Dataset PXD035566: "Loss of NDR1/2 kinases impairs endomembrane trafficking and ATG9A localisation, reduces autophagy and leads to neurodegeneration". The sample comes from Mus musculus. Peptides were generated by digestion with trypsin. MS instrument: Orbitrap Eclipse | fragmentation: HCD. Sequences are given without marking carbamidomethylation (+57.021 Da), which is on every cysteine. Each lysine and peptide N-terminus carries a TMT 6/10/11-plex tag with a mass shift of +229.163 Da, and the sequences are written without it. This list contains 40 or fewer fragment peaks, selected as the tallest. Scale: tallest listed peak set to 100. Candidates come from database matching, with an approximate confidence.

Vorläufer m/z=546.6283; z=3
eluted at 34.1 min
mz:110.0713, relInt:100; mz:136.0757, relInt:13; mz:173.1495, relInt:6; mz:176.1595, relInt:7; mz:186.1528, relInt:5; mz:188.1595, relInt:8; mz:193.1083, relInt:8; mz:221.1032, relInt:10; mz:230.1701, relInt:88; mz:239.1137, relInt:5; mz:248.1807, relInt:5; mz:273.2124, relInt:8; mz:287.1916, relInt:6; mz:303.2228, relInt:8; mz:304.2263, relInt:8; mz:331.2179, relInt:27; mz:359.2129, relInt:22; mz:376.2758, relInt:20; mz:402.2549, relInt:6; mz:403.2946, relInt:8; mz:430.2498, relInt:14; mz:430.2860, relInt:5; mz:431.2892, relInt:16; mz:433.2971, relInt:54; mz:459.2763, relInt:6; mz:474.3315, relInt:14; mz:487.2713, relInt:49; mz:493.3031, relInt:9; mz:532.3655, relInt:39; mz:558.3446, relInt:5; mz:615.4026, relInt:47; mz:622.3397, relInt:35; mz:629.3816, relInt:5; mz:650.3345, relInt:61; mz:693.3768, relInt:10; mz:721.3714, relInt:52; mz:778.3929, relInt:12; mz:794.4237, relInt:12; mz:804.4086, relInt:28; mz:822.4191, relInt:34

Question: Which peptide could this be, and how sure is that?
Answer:
- EAGYATHM(+15.99)VGK (very high, 99%)

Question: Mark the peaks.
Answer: 110.0713 -> Imm-H; 136.0757 -> Imm-Y; 221.1032 -> TH-H2O internal; 230.1701 -> cleaved tag; 239.1137 -> TH internal; 331.2179 -> a(1); 359.2129 -> b(1); 376.2758 -> y(1); 402.2549 -> a(2); 430.2498 -> b(2); 433.2971 -> y(2); 459.2763 -> a(3); 487.2713 -> b(3); 532.3655 -> y(3); 615.4026 -> y(4)-CH4SO; 622.3397 -> a(4); 650.3345 -> b(4); 693.3768 -> a(5); 721.3714 -> b(5); 794.4237 -> a(6); 804.4086 -> b(6)-H2O; 822.4191 -> b(6)

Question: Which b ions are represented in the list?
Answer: b1, b2, b3, b4, b5 and b6.

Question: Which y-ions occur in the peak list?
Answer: y1, y2 and y3.

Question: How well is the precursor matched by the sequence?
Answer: The error is -1.1 ppm relative to the theoretical m/z of 546.6289.

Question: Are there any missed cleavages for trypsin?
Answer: Zero missed sites.